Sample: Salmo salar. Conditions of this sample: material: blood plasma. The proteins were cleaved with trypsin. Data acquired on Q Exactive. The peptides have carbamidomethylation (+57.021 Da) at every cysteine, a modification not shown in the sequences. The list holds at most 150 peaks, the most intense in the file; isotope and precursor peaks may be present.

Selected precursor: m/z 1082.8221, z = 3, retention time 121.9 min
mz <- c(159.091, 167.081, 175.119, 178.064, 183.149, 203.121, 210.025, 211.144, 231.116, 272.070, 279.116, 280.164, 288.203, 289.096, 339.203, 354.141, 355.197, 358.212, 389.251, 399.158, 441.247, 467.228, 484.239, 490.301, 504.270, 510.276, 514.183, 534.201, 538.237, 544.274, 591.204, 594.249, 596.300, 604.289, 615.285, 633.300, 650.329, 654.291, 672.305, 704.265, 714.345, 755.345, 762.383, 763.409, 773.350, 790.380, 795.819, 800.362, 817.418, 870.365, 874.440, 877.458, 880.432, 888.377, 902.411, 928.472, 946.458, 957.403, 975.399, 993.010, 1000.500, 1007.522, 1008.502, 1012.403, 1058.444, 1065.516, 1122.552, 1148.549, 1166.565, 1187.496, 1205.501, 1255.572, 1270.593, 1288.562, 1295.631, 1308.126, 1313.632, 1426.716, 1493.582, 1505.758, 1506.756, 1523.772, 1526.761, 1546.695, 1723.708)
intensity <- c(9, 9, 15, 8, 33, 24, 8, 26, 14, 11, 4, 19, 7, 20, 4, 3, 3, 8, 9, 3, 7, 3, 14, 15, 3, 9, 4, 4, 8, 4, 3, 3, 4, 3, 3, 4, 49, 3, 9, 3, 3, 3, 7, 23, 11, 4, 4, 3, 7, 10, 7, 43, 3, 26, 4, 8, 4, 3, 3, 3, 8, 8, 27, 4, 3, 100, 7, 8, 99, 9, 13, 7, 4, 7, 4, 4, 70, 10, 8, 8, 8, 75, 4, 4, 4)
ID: MVPSIGEGMTDSTECQPLFTGMNICTTLR - 0.99
Mods: only the fixed ones | Elemental formula: C134H220N36O47S5 | Error: -2.8 ppm | Explained intensity: 72% | Cleavages seen: 16 of 28 | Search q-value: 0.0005 | Source protein: Apolipoprotein B-100 (apoba, A0A1S3SQ44) | Neutral mass: 3245.444 Da
Annotation: y(9)+ = 1065.52, y(10)+ = 1166.57, y(13)+ = 1523.77, y(11)+ = 1313.63, y(5)+ = 650.33, y(7)+ = 877.46, int(PL-CO) = 183.15, y(8)+ = 1008.50, int(PL) = 211.14, a(2)+ = 203.12, y(6)+ = 763.41, int(CQ) = 289.10, y(1)+ = 175.12, y(4)+ = 490.30, int(PSIGE) = 484.24, b(2)+ = 231.12, y(12)+ = 1426.72, y(3)+ = 389.25, b(12)-H2O+ = 1187.50, b(5)-H2O+ = 510.28, int(PLF) = 358.21, y(13)-NH3+ = 1506.76, y(10)-H2O+ = 1148.55, y(13)-H2O+ = 1505.76, y(13)++ = 762.38, b(13)-H2O+ = 1288.56, y(14)-H2O++ = 817.42, y(2)+ = 288.20, y(11)-H2O+ = 1295.63, b(9)+ = 902.41, y(5)-NH3+ = 633.30, b(16)+ = 1723.71, int(QPL) = 339.20, b(7)+ = 714.35, int(PSIG) = 355.20